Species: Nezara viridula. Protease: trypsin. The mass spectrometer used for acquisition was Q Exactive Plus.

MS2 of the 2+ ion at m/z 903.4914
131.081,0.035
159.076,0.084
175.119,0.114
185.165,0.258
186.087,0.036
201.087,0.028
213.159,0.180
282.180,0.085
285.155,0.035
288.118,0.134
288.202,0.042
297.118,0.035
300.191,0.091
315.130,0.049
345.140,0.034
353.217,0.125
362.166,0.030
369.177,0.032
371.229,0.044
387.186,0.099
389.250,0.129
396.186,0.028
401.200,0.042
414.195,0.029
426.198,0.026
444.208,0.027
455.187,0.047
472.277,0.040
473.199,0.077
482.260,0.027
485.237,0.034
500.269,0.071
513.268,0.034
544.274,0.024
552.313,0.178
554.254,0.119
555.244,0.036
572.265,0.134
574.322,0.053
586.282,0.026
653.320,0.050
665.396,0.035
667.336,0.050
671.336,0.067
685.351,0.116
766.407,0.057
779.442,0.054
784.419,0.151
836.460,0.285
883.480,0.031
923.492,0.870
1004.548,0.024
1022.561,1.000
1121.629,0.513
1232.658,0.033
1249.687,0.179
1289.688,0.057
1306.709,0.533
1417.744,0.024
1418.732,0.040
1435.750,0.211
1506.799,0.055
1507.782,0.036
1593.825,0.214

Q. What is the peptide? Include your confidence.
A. VISAEGQVVSGNIYTIR
How sure: 99%

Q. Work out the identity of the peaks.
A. 131.081 internal SA-CO, 159.076 internal SA, 175.119 y1, 185.165 a2, 186.087 internal GQ, 201.087 internal AE, 213.159 b2, 282.180 b3-H2O, 285.155 internal GQV, 288.118 internal SAE, 288.202 y2, 297.118 internal EGQ-H2O, 300.191 b3, 315.130 internal EGQ, 345.140 internal SAEG, 353.217 b4-H2O, 371.229 b4, 389.250 y3, 401.200 internal ISAE, 414.195 internal EGQV, 472.277 a5, 482.260 b5-H2O, 500.269 b5, 552.313 y4, 665.396 y5, 667.336 b7-H2O, 685.351 b7, 766.407 b8-H2O, 779.442 y6, 784.419 b8, 836.460 y7, 883.480 b9, 923.492 y8, 1004.548 y9-H2O, 1022.561 y9, 1121.629 y10, 1232.658 y11-NH3, 1249.687 y11, 1289.688 y12-NH3, 1306.709 y12, 1418.732 y13-NH3, 1435.750 y13, 1506.799 y14, 1593.825 y15

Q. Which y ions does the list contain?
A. y1, y2, y3, y4, y5, y6, y7, y8, y9, y10, y11, y12, y13, y14 and y15.